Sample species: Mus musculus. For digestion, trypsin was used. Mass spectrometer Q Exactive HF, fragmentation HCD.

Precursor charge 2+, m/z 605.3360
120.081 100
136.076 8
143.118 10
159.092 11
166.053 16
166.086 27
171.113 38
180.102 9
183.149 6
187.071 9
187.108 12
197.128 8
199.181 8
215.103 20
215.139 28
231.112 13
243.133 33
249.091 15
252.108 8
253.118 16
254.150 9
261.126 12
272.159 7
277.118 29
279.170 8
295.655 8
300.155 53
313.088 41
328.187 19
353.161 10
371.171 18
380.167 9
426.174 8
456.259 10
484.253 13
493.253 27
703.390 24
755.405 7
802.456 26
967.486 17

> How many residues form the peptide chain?
It contains 10 residues.

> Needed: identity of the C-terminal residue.
It is phenylalanine (F).

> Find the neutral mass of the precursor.
Taking the proton mass 1.00728 off the m/z and then multiplying by 2 gives 1208.657 Da.

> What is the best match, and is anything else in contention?
#1 HNQLPLVIEF | 99%

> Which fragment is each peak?
120.081 [imm F], 166.086 [y1], 252.108 [b2], 277.118 [y2-18], 295.655 [b5^2+], 380.167 [b3], 493.253 [b4], 703.390 [b6], 802.456 [b7]